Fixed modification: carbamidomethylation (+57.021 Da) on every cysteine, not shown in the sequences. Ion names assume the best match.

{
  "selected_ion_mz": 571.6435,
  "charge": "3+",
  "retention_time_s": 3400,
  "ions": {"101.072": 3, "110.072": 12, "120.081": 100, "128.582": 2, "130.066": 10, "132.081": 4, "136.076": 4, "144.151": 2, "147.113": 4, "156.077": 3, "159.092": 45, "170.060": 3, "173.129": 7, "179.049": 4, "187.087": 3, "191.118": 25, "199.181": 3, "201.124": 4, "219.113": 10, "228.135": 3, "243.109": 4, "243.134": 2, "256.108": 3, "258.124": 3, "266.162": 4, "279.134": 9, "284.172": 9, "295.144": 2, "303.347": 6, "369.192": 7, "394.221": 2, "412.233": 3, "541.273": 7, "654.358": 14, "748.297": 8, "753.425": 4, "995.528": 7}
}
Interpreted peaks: 147.113 y1, 284.172 y2, 412.233 y3, 541.273 y4, 654.358 y5, 753.425 y6, 995.528 y8, 219.113 b2, 266.162 y2-H2O, 394.221 y3-H2O, 191.118 a2, 173.129 internal SL-CO, 201.124 internal SL, 228.135 internal LN, 243.109 internal NQ, 243.134 internal IE, 258.124 internal AW, 101.072 Imm-Q, 110.072 Imm-H, 120.081 Imm-F, 159.092 Imm-W
Interpretation: FAWSLLNQVIEQHK
Confidence in the match: 0.99
Modifications: none
Elemental formula: C80H121N21O21
Precursor mass error: +2.4 ppm
Matched intensity: 78%
Cleavages seen: 8 of 13
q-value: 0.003

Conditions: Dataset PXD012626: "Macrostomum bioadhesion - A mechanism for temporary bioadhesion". Organism: Macrostomum lignano. Recorded for this sample: strain: DV1; material: tail tissue; extract: deglycosylated. The enzyme used for digestion was trypsin. The measurements used Q Exactive as the mass spectrometer and HCD for fragmentation.